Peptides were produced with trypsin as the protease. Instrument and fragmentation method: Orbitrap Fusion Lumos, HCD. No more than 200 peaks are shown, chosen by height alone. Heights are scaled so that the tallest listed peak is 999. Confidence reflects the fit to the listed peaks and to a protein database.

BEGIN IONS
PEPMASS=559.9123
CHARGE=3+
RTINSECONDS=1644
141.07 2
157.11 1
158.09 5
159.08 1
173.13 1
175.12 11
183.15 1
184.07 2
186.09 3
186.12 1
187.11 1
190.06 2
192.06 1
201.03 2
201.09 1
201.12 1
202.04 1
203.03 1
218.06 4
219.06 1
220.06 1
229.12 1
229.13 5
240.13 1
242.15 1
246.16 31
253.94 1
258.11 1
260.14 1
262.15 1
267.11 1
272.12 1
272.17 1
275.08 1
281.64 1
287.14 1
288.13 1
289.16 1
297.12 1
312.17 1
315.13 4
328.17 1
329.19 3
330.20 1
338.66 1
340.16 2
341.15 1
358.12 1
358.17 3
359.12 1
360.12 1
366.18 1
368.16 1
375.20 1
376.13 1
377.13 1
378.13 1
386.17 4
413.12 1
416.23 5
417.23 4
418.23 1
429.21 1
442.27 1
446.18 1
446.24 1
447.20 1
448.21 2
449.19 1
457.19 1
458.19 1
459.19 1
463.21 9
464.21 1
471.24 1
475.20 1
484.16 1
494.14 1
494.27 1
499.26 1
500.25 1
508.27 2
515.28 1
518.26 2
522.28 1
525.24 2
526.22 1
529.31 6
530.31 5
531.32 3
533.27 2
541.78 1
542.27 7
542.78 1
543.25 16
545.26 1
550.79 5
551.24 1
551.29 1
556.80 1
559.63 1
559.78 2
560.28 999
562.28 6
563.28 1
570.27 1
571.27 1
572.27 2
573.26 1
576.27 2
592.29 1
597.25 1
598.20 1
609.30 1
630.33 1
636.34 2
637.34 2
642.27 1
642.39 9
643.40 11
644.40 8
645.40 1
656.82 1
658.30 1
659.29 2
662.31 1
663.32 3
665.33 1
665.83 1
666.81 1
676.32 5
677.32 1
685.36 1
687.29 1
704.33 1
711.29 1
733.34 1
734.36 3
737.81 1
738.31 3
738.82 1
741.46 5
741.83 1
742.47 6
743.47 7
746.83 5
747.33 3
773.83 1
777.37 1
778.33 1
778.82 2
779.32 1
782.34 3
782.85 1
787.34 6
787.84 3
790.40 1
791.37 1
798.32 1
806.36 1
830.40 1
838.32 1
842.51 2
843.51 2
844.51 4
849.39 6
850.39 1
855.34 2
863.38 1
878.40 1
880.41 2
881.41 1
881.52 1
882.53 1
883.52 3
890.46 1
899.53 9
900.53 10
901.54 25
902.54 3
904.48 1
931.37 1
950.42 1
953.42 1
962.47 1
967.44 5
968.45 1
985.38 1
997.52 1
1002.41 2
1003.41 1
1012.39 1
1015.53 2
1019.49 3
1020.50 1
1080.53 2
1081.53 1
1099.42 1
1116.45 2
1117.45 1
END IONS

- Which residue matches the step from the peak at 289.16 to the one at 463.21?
  A gap of 174.05 fits cysteine (C) with propionamide, residue mass 174.05.

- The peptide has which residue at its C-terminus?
  Arginine (R).

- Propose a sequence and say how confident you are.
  {"NAC(+57.02)DHLSGFNVC(+71.04)NR": 0.90}

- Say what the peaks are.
  175.12  y1
463.21  y3
562.28  y4
158.09  a2
676.32  y5
967.44  y8
746.83  y12^2
186.09  b2
747.33  y12^2 M+1
782.34  y13^2
738.31  y12-NH3^2
1002.41  b9
880.41  y7
1080.53  y9
855.34  b8
1116.45  b10
659.29  y5-NH3
968.45  y8 M+1
289.16  y2
950.42  y8-NH3
773.83  y13-NH3^2
609.30  y10^2
1099.42  b10-NH3
782.85  y13^2 M+1
413.12  C(+57.02)DH internal
677.32  y5 M+1
464.21  y3 M+1
1003.41  b9 M+1
598.20  b5
1081.53  y9 M+1
838.32  b8-NH3
985.38  b9-NH3
1117.45  b10 M+1
281.64  y4^2
863.38  y7-NH3
798.32  b7
666.81  y11^2
157.11  y1-H2O
881.41  y7 M+1
366.18  DHL internal
738.82  y12-NH3^2 M+1
563.28  y4 M+1
806.36  y6-NH3
338.66  y5^2
446.18  y3-NH3
711.29  b6
658.30  y11-NH3^2
484.16  AC(+57.02)DH internal
737.81  y12-H2O^2

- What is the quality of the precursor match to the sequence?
  Error +0.2 ppm vs. calculated m/z 559.9122.

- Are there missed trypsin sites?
  Missed cleavages: none.

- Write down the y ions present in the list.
  y1, y2, y3, y4, y5, y7, y8, y9, y10, y11, y12 and y13.